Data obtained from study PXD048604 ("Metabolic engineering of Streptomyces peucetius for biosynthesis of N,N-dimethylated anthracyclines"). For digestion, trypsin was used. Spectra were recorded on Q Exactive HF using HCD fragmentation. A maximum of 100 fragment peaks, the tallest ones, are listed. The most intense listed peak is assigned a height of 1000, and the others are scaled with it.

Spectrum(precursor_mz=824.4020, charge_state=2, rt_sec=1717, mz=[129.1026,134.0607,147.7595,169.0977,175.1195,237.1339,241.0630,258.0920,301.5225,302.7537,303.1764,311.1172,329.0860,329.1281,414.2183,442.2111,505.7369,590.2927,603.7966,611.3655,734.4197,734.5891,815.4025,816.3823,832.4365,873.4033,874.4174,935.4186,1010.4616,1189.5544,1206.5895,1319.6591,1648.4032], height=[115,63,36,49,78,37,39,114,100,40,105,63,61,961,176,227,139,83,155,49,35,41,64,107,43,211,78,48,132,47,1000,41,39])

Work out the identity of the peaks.
mz,ion
175.1195,y1 +R
303.1764,y2 +Q
590.2927,y5 +GTE
816.3823,y7 +PE
873.4033,y8 +G
1010.4616,y9 +H
505.7369,y9++
1206.5895,y11 +PV
603.7966,y11++
1319.6591,y12 +I
258.0920,b2 +C[+57.0215]P
329.1281,b3 +A
442.2111,b4 +I
1189.5544,y11-NH3
311.1172,b3-H2O
414.2183,a4
815.4025,parent-H2O++
169.0977,internal PA
237.1339,internal VH

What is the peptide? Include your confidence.
C[+57.0215]PAIPVHGPEGTEQR, high, 99%

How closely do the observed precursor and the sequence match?
Computed m/z 824.3990, giving +3.6 ppm error.

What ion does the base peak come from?
The ion y11 accounts for m/z 1206.5895: the last 11 residues (PVHGPEGTEQR), charge 1+.